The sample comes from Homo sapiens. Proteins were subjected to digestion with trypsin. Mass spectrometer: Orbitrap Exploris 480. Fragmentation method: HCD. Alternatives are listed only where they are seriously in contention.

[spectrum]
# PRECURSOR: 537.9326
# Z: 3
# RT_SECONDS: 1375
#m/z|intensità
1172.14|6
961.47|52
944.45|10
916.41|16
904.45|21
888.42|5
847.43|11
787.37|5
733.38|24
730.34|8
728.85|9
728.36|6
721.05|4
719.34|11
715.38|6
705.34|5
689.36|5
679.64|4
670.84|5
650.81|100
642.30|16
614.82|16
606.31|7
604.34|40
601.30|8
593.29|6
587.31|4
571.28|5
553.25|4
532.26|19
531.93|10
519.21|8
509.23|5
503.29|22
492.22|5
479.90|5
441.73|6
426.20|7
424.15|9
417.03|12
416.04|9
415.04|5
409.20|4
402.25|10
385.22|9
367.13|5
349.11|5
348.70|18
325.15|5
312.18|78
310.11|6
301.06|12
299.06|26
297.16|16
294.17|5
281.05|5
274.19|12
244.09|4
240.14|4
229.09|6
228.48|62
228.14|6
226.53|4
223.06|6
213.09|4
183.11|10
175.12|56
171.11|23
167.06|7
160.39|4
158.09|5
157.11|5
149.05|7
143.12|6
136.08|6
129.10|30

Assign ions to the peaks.
175.12 [y1], 312.18 [y2], 348.70 [y5^2+], 441.73 [y7^2+], 670.84 [y11^2+], 601.30 [b5], 730.34 [b6], 787.37 [b7], 916.41 [b8], 593.29 [b10^2+], 650.81 [b11^2+], 719.34 [b12^2+], 157.11 [y1-H2O], 158.09 [y1-NH3], 294.17 [y2-H2O], 409.20 [y3-H2O], 642.30 [b11-NH3^2+], 531.93 [prec-H2O^3+], 532.26 [prec-NH3^3+], 385.22 [internal LRD]

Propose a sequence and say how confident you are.
RDSLEEGELRDHR (prob. 99%)

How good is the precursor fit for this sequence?
Calculated m/z 537.9326 implies an error of -0.1 ppm.

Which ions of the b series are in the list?
b5, b6, b7, b8, b10, b11 and b12.